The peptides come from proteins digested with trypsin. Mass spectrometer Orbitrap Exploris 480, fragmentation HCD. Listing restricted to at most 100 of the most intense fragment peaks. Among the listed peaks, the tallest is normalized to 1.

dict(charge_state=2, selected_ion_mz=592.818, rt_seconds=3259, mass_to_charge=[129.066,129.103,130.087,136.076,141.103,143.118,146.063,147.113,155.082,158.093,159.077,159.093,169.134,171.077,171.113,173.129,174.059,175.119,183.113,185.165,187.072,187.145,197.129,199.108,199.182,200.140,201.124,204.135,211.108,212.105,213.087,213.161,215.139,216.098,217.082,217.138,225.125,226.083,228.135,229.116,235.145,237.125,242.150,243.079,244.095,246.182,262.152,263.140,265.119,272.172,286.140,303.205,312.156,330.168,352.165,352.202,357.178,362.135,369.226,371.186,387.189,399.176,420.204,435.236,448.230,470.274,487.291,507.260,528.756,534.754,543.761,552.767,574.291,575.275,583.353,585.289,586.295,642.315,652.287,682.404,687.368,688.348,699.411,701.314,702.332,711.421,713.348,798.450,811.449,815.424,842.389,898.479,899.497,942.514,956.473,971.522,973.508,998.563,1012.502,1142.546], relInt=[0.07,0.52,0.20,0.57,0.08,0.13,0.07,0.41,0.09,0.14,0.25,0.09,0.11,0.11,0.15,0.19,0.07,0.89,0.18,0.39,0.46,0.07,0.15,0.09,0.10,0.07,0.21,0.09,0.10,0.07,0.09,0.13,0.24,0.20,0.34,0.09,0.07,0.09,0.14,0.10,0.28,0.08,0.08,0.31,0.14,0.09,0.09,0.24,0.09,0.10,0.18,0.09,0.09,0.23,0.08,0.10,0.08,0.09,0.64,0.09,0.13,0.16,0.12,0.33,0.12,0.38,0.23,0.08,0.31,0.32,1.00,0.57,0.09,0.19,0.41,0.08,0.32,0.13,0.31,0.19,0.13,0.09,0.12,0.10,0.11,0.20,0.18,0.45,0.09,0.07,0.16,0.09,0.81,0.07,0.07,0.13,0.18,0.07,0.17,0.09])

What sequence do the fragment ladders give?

Taking the precursor at m/z 592.818 with its charge of 2+, we get a neutral mass of 1183.621 Da.

y series, C-terminal end first, starting from the mass of water plus a proton (19.018):
y1 175.119: +156.101 = R
y2 272.172: +97.053 = P
y3 369.226: +97.054 = P
y4 470.274: +101.048 = T
y5 583.353: +113.079 = L/I
y6 711.421: +128.068 = Q
y7 798.450: +87.029 = S
y8 899.497: +101.047 = T
y9 998.563: +99.066 = V
The gap from the last y ion to the whole peptide (MH+) is 186.07, which corresponds to possibly W, or A + D, or E + G (order not shown)

b-ion series, N-terminus onward, starting at 1.007 (a proton):
b(n) 187.072: +186.065 = possibly W, or A + D, or E + G (order not shown)
b(n) 286.140: +99.068 = V
b(n) 387.189: +101.049 = T

Reading, N- to C-terminus: [186.065 Da]VTSQLTPPR (unresolved stretches are given as masses). L = Leu or Ile.

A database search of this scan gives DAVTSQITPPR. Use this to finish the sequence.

- DA: calculated 186.064, observed 186.065
Total: 1183.620 Da calculated, 1183.621 Da from the precursor.

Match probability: 99%
Fragment assignments:
158.093: y1-NH3
159.077: a2
175.119: y1
187.072: b2
272.172: y2
286.140: b3
352.202: y3-NH3
369.226: y3
387.189: b4
470.274: y4
583.353: y5
711.421: y6
798.450: y7
899.497: y8
998.563: y9
Looks chimeric with: LNEEM[Oxidation]EGLEAGHWSR/3 at m/z 591.93, with b2 228.135, y2 262.152, b3 357.178, y3 448.230, y4 585.289, y5 642.315, y6 713.348, y7 842.389, y9 1012.502